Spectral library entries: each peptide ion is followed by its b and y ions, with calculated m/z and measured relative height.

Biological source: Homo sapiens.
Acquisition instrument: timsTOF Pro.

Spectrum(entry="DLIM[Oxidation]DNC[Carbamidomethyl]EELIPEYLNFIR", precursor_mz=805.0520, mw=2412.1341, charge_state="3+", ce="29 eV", peaks=[(526.282, 100.0, "y8++"), (549.314, 76.0, "y4"), (582.824, 99.0, "y9++"), (662.398, 76.0, "y5"), (825.462, 66.7, "y6"), (954.504, 80.2, "y7"), (1051.557, 93.8, "y8")])

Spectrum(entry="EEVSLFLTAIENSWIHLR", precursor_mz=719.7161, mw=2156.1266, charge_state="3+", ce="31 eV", peaks=[(558.277, 100.0, "b5"), (670.359, 58.5, "y11++"), (811.457, 31.3, "y6"), (856.978, 76.9, "y14++"), (1054.543, 31.3, "y8")])

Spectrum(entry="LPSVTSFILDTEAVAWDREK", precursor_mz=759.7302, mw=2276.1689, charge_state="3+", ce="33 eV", peaks=[(298.176, 72.1, "b3"), (402.704, 100.0, "y6++"), (498.292, 58.2, "b5"), (732.393, 83.6, "b7"), (733.363, 68.0, "y5"), (804.400, 53.3, "y6"), (940.973, 87.7, "y16++"), (974.505, 86.9, "y8")])

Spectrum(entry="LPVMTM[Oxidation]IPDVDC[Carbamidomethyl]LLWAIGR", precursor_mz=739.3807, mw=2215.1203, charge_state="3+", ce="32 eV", peaks=[(232.140, 100.0, "y2"), (345.224, 54.2, "y3"), (416.262, 45.7, "y4"), (494.773, 84.8, "y8++"), (602.341, 63.4, "y5"), (715.425, 58.5, "y6"), (802.420, 66.5, "b7"), (988.540, 12.8, "y8")])